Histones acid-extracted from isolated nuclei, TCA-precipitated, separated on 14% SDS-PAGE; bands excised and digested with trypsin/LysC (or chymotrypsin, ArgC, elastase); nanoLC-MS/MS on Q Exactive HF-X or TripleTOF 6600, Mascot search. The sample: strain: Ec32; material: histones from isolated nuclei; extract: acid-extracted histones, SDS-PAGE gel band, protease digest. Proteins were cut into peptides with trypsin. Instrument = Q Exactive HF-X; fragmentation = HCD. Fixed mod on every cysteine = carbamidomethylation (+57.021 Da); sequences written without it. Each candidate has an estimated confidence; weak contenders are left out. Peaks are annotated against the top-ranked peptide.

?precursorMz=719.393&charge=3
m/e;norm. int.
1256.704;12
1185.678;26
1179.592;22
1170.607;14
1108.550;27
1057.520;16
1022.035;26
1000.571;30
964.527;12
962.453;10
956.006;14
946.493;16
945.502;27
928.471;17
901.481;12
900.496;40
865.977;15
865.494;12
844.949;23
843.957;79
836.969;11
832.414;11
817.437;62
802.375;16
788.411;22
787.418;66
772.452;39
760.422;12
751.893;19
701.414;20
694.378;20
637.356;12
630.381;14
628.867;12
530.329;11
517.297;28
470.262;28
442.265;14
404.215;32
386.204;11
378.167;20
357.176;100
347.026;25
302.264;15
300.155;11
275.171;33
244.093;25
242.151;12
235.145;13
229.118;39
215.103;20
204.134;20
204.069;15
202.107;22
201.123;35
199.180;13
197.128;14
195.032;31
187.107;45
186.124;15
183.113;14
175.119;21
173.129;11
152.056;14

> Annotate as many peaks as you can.
y2-H2O at 186.12, y2-NH3 at 187.11, a2 at 201.12, y2 at 204.13, b2 at 229.12, internal QL at 242.15, internal DQ at 244.09, y3 at 275.17, internal IAD at 300.16, b3 at 357.18, y4-H2O at 386.20, y4 at 404.22, a4 at 442.27, b4 at 470.26, y5 at 517.30, y13++ at 628.87, y6 at 630.38, b6-NH3 at 637.36, y14++ at 694.38, y7 at 701.41, y15++ at 751.89, y8 at 772.45, y16++ at 787.42, y17++ at 843.96, y18++ at 900.50, y19-NH3++ at 956.01, y19++ at 964.53, y10 at 1000.57, y20++ at 1022.04, y12 at 1185.68, y13 at 1256.70

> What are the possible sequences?
LDQLIADMAGKDIAALIEAGK
ID confidence: 99%
Next best: -
Probably mixed in: DVYVEGVTLAYQGTELLER (3+), giving y1 at 175.12, b2 at 215.10, b3 at 378.17, y4 at 530.33, y6 at 760.42, y7 at 817.44, y8 at 945.50, y10 at 1179.59